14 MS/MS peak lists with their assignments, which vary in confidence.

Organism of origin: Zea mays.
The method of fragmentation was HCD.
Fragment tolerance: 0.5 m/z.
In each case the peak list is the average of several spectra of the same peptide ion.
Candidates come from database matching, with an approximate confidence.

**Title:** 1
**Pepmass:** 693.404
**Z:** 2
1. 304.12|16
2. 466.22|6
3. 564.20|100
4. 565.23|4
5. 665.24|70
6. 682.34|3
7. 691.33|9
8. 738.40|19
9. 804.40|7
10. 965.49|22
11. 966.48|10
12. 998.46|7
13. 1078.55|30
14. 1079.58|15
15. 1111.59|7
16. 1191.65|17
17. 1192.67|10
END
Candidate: GHILNLGHGVLQK
Conf.: 99%
Labelled peaks: y12²⁺ (665.24), y7 (738.40), y9 (965.49), y9 13C (966.48), b10 (998.46), y10 (1078.55), y10 13C (1079.58), b11 (1111.59), y11 (1191.65), y11 13C (1192.67)

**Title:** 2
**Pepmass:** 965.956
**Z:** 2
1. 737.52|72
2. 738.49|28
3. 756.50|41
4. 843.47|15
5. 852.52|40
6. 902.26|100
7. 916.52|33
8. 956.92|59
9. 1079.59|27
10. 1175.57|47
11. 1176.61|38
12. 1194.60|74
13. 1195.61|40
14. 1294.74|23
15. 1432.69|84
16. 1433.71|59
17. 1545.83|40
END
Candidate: KPC[Carbamidomethyl]IGSLC[Carbamidomethyl]YDFSNLEK
Conf.: 90%
Labelled peaks: y6 (737.52), b7 (756.50), y7 (852.52), y15²⁺ (902.26), b8 (916.52), precursor-H2O²⁺ (956.92), b9 (1079.59), y9 (1175.57), y9 13C (1176.61), b10 (1194.60), b10 13C (1195.61), y12 (1432.69), y12 13C (1433.71), y13 (1545.83)

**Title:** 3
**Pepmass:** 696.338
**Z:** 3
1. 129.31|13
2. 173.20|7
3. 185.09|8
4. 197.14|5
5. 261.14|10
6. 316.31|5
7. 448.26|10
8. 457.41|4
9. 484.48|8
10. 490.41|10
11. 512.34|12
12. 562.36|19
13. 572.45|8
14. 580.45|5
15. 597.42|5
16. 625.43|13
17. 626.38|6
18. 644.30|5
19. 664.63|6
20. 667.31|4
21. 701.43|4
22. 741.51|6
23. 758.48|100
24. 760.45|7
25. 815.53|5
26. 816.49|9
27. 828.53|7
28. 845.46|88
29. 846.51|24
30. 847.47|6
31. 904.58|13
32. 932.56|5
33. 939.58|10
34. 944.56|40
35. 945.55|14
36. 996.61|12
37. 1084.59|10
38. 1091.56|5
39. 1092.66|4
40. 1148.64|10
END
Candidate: GM[Oxidation]HAVLSNLGM[Oxidation]VSPVNSGER
Conf.: 90%
Labelled peaks: y4 (448.26), b5 (512.34), y5 (562.36), b11²⁺ (572.45), a6 (597.42), b6 (625.43), b6 13C (626.38), y6-NH3 (644.30), y7-NH3 (741.51), y7 (758.48), y8-NH3 (828.53), y8 (845.46), y8 13C (846.51), b9 (939.58), y9 (944.56), y9 13C (945.55), b10 (996.61), y10 (1091.56), y10 13C (1092.66), y11 (1148.64)

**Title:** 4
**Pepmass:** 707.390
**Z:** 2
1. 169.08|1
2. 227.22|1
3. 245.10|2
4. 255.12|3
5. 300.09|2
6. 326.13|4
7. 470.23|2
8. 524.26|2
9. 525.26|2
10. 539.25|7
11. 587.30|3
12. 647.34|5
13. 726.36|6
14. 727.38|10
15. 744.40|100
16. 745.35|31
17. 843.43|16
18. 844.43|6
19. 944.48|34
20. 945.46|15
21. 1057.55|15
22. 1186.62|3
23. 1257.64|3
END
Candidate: GVAELTVPPFLDR
Conf.: 99%
Labelled peaks: b5 (470.23), y5 (647.34), y6-H2O (726.36), y6-NH3 (727.38), y6 (744.40), y6 13C (745.35), y7 (843.43), y7 13C (844.43), y8 (944.48), y8 13C (945.46), y9 (1057.55), y10 (1186.62), y11 (1257.64)

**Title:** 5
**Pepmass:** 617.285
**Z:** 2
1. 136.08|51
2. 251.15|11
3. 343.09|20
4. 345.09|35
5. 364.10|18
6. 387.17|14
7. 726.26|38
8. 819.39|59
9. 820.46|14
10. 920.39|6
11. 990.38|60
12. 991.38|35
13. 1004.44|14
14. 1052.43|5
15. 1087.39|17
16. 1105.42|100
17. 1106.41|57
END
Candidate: KDYTYEAESK
Conf.: 90%
Labelled peaks: Imm-Y (136.08), y3-H2O (345.09), y6²⁺ (364.10), y6 (726.26), y8 (990.38), y8 13C (991.38), b9 (1087.39), y9 (1105.42), y9 13C (1106.41)

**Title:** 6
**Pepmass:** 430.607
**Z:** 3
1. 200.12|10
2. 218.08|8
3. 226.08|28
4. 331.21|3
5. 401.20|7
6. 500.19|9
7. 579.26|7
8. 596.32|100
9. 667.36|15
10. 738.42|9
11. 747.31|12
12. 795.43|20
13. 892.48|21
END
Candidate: KVAVPGAAPVKPR
Conf.: 90%
Labelled peaks: a2 (200.12), y10³⁺ (331.21), y5-NH3 (579.26), y5 (596.32), y6 (667.36), y7 (738.42), y8 (795.43), y9 (892.48)

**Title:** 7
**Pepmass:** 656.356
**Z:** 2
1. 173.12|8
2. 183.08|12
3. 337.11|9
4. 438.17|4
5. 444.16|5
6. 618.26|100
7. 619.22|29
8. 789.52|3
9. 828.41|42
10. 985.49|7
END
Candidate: GNGVGVPLPPNYK
Conf.: 60%
Runners-up: anything else (prob. 40%)
Labelled peaks: y5 (618.26), y5 13C (619.22), y7 (828.41), b11-NH3 (985.49)

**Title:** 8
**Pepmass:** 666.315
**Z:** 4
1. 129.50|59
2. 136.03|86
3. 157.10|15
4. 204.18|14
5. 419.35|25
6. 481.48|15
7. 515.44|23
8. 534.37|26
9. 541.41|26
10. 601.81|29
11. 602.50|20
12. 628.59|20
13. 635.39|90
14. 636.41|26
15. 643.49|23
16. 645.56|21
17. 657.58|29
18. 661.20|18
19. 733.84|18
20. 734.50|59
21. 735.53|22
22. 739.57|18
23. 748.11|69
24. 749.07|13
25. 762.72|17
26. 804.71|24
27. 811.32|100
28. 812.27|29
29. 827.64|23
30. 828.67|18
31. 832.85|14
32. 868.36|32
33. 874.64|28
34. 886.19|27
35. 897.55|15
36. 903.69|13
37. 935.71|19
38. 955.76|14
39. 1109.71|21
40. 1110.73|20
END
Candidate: INNHEHTDLQEYLGTYVTDSQGK
Conf.: 99%
Labelled peaks: Imm-Y (136.03), y2 (204.18), y4 (419.35), b8²⁺ (481.48), y5 (534.37), b10²⁺ (601.81), y6 (635.39), y6 13C (636.41), b11-H2O²⁺ or y12-H2O²⁺ (657.58), y7 (734.50), y7 13C (735.53), b12²⁺ (748.11), b13²⁺ (804.71), b14²⁺ (832.85), b15-H2O²⁺ (874.64), y8 (897.55)

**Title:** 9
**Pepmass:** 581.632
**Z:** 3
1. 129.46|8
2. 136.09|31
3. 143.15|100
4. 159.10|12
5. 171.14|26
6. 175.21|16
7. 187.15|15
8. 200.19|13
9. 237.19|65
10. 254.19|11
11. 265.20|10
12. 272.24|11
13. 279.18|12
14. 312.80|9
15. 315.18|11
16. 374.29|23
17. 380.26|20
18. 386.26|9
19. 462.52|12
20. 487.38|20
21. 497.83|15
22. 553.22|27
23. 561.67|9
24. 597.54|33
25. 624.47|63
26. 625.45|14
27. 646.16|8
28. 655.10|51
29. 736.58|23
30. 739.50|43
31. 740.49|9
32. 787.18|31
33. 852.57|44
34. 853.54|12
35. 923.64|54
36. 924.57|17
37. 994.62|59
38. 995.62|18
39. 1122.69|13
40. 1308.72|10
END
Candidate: GITYDAQAALDHLAQR
Conf.: 99%
Labelled peaks: Imm-Y (136.09), a2 (143.15), b2 (171.14), y1 (175.21), b3-H2O (254.19), b3 (272.24), y5²⁺ (312.80), y3 (374.29), y8²⁺ (462.52), y4 (487.38), y9²⁺ (497.83), y10²⁺ (561.67), y11²⁺ (597.54), y5 (624.47), y5 13C (625.45), y12²⁺ (655.10), y13²⁺ (736.58), y6 (739.50), y6 13C (740.49), y14²⁺ (787.18), y7 (852.57), y7 13C (853.54), y8 (923.64), y8 13C (924.57), y9 (994.62), y9 13C (995.62), y10 (1122.69), y12 (1308.72)

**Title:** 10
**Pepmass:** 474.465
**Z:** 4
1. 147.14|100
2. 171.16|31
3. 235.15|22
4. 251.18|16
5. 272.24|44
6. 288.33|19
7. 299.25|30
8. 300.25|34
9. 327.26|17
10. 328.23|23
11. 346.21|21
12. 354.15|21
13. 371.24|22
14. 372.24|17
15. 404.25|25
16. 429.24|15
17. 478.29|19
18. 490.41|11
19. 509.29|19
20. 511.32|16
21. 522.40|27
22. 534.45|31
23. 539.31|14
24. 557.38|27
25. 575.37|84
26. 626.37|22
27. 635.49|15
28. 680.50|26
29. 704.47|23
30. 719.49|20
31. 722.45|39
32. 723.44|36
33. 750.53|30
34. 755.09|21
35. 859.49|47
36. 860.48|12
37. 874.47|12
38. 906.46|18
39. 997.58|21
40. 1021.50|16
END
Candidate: IWSDYYAHHFPEDSK
Conf.: 99%
Labelled peaks: y1 (147.14), a2 (272.24), y5²⁺ (288.33), b2 (300.25), y4 (478.29), y9²⁺ (534.45), y5-H2O (557.38), y5 (575.37), y6-H2O (704.47), y6 (722.45), y12²⁺ (755.09), y7 (859.49), y7 13C (860.48)

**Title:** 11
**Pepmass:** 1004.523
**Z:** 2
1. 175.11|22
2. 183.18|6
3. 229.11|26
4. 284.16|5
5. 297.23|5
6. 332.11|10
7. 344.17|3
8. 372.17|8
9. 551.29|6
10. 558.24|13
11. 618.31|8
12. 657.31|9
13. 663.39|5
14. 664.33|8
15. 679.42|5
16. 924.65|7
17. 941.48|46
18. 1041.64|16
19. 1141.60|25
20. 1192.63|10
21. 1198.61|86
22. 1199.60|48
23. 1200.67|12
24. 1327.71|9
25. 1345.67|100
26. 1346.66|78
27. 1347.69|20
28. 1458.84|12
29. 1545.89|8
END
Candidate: IDFSSIFGTVNPIVEDVR
Conf.: 90%
Labelled peaks: y1 (175.11), b2 (229.11), y3-NH3 (372.17), b6 (663.39), y12-H2O²⁺ (664.33), y8-NH3 (924.65), y8 (941.48), y10 (1141.60), y11 (1198.61), y11 13C (1199.60), y12-H2O (1327.71), y12 (1345.67), y12 13C (1346.66), y13 (1458.84), y14 (1545.89)

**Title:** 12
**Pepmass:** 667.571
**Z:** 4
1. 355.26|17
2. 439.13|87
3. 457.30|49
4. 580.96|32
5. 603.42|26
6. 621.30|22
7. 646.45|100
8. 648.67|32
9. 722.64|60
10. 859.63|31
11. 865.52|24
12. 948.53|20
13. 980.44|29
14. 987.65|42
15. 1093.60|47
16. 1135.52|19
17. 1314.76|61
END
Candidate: KESFQEDTSTAEPTEEVIKVEDR
Conf.: 60%
Runners-up: anything else (prob. 40%)
Labelled peaks: y11³⁺ (439.13), b5-NH3 (603.42), y5 (646.45), y12²⁺ (722.64), b8-NH3 (948.53), y8 (987.65), b10-H2O (1135.52), y11 (1314.76)

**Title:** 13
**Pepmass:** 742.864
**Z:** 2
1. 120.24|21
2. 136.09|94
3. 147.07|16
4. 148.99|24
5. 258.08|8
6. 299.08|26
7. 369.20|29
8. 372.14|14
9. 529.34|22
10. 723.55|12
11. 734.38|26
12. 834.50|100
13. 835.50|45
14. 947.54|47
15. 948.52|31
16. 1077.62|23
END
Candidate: GGYMEITGFSAPVR
Conf.: 60%
Runners-up: anything else (prob. 40%)
Labelled peaks: Imm-F (120.24), Imm-Y (136.09), y5 (529.34), y8 (834.50), y8 13C (835.50), y9 (947.54), y9 13C (948.52)

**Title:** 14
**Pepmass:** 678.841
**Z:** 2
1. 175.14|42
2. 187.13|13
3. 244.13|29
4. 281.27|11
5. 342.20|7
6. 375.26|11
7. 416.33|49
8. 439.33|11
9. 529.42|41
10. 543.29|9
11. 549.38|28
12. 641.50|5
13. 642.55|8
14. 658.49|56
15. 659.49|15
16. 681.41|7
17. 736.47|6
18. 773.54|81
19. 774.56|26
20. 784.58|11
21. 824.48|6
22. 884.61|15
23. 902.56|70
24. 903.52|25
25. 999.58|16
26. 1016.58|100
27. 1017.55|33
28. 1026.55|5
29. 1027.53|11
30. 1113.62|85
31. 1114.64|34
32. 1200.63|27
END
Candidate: GVSPNEDELLQR
Conf.: 99%
Labelled peaks: y1 (175.14), b3 (244.13), y3 (416.33), y4 (529.42), y5 (658.49), y5 13C (659.49), b7-H2O (681.41), y6 (773.54), y6 13C (774.56), y7-H2O (884.61), y7 (902.56), y7 13C (903.52), y8-NH3 (999.58), y8 (1016.58), y8 13C (1017.55), a10 (1026.55), y9 (1113.62), y9 13C (1114.64), y10 (1200.63)